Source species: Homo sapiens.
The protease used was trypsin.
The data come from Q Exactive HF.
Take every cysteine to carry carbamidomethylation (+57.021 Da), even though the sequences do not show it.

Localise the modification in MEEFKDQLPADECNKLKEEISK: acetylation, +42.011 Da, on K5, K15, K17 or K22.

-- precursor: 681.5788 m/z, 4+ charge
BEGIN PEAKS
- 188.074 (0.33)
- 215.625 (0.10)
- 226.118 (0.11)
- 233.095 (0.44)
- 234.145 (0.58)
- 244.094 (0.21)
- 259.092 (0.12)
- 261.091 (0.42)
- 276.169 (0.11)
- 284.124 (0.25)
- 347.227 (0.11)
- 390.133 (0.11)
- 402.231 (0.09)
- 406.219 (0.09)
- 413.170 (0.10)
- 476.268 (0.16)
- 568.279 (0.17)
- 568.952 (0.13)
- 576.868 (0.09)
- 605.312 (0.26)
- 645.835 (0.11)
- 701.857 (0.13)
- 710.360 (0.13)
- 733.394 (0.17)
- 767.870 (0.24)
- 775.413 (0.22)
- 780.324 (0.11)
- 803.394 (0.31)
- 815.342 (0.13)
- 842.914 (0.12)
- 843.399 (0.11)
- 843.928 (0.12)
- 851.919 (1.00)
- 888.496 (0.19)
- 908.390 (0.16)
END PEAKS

The ions y6 at 775.413 and y7 at 888.496 fit K17 and not K15. Localization to K17 is in line with y2 at 234.145, y4 at 476.268 and y5 at 605.312; localization to K22 is not. The fragment evidence, y12^2 at 767.870, y13^2 at 803.394 and y14^2 at 851.919, agrees with K17 but not with K5. The peptide is MEEFKDQLPADECNKLK(+42.01)EEISK; the site is K17.

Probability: 0.95
Fragment assignments: a2 (233.095) | y2 (234.145) | internal-DQ (244.094) | internal-EE (259.092) | b2 (261.091) | internal-FK (276.169) | internal-PAD (284.124) | y3 (347.227) | b3 (390.133) | y4 (476.268) | y14^3 (568.279) | y5 (605.312) | y10^2 (645.835) | y11-17^2 (701.857) | y11^2 (710.360) | y12^2 (767.870) | y6 (775.413) | b6 (780.324) | y13^2 (803.394) | y14-18^2 (842.914) | y14-17^2 (843.399) | y14^2 (851.919) | y7 (888.496) | b7 (908.390)